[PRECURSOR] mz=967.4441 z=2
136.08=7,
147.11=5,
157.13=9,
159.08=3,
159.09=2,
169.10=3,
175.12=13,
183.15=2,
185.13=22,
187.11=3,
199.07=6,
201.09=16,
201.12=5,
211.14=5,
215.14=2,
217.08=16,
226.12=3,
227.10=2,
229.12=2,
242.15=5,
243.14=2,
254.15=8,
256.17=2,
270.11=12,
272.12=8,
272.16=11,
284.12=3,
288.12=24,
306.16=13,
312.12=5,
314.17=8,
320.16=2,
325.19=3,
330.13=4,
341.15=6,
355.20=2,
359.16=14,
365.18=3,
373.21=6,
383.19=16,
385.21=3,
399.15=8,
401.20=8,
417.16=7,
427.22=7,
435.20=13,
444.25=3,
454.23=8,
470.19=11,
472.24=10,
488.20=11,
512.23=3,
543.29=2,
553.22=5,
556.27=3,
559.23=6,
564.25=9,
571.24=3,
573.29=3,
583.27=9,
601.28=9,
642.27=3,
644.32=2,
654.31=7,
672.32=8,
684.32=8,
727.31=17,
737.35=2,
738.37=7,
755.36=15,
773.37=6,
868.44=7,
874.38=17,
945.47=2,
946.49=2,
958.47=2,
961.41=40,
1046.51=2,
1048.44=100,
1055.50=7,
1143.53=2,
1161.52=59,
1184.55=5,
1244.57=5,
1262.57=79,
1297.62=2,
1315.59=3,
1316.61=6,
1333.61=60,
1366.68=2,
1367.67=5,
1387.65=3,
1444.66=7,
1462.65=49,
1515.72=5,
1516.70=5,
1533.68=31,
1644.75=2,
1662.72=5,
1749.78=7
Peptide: LASEAEATLSSFYEEMR
Conf.: high
Error: -2.0 ppm
Explained intensity: 79%
Cleavages seen: 15 of 16
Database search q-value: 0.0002
Stretches of unproven order: L1-A2
Matched peaks: 1048.44 = y8, 1262.57 = y10, 1333.61 = y11, 1161.52 = y9, 1462.65 = y12, 961.41 = y7, 1533.68 = y13, 288.12 = int(ASE), 185.13 = b2, 874.38 = y6, 727.31 = y5, 217.08 = int(SE), 201.09 = int(EA), 383.19 = b4-H2O, 755.36 = b8-H2O, 359.16 = int(ASEA), 435.20 = y3, 175.12 = y1, 306.16 = y2, 270.11 = int(ASE-H2O), 272.16 = b3, 472.24 = b5, 157.13 = a2, 564.25 = y4, 601.28 = b6, 583.27 = b6-H2O, 401.20 = b4, 454.23 = b5-H2O, 254.15 = b3-H2O, 272.12 = int(AEA), 672.32 = b7, 417.16 = int(SEAE), 868.44 = b9-H2O, 654.31 = b7-H2O, 136.08 = Y immonium, 773.37 = b8, 373.21 = a4, 199.07 = int(SE-H2O), 201.12 = int(LS), 1662.72 = y14, 312.12 = int(EAE-H2O), 1244.57 = y10-H2O, 330.13 = int(EAE), 159.08 = int(AS), 573.29 = a6, 444.25 = a5, 215.14 = int(TL)

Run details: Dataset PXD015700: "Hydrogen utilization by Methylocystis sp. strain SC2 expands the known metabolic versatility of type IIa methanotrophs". The sample is from Methylocystis hydrogenophila. Recorded for this sample: strain: SC2; material: cells. Proteins were subjected to digestion with trypsin. Which instrument? Q Exactive.